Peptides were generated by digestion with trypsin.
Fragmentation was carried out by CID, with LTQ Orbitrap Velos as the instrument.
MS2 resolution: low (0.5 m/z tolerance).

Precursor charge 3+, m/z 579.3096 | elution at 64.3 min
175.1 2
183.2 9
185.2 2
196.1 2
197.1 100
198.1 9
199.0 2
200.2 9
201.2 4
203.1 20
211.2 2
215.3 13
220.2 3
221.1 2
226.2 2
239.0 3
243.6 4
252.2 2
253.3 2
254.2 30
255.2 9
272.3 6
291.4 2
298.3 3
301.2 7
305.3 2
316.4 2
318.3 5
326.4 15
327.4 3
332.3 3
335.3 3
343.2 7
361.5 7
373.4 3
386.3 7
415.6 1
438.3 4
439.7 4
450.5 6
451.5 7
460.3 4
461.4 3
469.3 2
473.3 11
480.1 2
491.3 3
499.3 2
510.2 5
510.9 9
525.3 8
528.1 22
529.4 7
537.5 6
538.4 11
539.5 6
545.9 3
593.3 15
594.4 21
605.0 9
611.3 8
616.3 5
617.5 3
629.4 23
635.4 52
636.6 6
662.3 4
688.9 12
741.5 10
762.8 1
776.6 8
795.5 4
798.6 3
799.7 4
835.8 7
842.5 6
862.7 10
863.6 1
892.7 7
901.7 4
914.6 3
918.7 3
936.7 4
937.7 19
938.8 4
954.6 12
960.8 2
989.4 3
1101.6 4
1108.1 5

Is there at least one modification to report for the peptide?
Yes, the peptide bears acetylation on the N-terminus and an iTRAQ 8-plex tag on K14.

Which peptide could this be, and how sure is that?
{"[Acetyl]-ATGANATPLDFPSK[iTRAQ8plex]": "almost certain"}

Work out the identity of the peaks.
[(451.5, "y1"), (538.4, "y2"), (635.4, "y3"), (605.0, "y8++"), (215.3, "b2"), (272.3, "b3"), (343.2, "b4"), (528.1, "b6"), (629.4, "b7"), (954.6, "b10"), (1101.6, "b11"), (197.1, "b2-H2O"), (254.2, "b3-H2O"), (611.3, "b7-H2O")]

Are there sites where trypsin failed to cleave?
Count: 0.